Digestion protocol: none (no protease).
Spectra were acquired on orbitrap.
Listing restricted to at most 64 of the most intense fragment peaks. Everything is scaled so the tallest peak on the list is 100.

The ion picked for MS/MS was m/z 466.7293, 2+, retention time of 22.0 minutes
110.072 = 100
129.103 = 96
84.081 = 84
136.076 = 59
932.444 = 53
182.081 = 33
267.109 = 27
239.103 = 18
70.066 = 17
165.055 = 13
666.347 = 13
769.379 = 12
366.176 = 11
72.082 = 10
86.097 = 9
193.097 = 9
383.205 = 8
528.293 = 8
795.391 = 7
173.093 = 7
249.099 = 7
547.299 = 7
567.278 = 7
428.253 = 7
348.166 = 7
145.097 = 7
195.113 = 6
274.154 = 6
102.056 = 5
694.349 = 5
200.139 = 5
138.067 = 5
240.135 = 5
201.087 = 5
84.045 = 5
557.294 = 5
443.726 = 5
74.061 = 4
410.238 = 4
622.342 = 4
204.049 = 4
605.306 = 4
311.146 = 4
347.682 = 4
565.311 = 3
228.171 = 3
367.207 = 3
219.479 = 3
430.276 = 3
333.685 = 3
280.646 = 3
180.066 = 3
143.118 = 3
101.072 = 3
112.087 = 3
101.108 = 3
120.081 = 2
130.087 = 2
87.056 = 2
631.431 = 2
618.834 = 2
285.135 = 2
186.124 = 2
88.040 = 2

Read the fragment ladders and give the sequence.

Precursor at m/z 466.7293 and 2+, hence neutral mass 931.444 Da.

Stepping through the y ions from the C-terminus, beginning from water plus a proton (19.018):
y1 182.081: +163.063 = Y
y2 239.103: +57.022 = G
y 567.278: +328.175 = a stretch of undetermined residues
y 666.347: +99.069 = V
y 795.391: +129.044 = E
Going from the last y ion to the whole peptide (MH+): 137.06 = H

b ions: N-terminus first, starting mass one proton (1.007):
b2 267.109: +266.102 = maybe E + H; order not shown
b3 366.176: +99.067 = V
b5 565.311: +199.135 = maybe A + K; order not shown
b6 694.349: +129.038 = E
Remainder from the last b ion to MH+ minus water: 220.09 = maybe G + Y; order not shown

So far the sequence reads HEV[199.135 Da]EGY, with masses in place of the unread parts.

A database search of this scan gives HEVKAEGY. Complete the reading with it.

199.135 = KA (calculated 199.132)
Its calculated mass is 931.440 Da, and the precursor gives 931.444.

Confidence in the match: 99%
Ion assignments: 72.082 (immonium V), 84.045 (immonium E-H2O), 84.081 (immonium K-NH3), 101.108 (immonium K), 102.056 (immonium E), 110.072 (immonium H), 136.076 (immonium Y), 173.093 (internal AE-CO), 182.081 (y1), 200.139 (internal KA), 201.087 (internal AE), 228.171 (internal VK), 239.103 (y2), 249.099 (b2-H2O), 267.109 (b2), 274.154 (b5-H2O(2+)), 347.682 (b6(2+)), 348.166 (b3-H2O), 366.176 (b3), 428.253 (internal EVKA), 547.299 (b5-H2O), 565.311 (b5), 567.278 (y5), 666.347 (y6), 694.349 (b6), 795.391 (y7), 932.444 (precursor)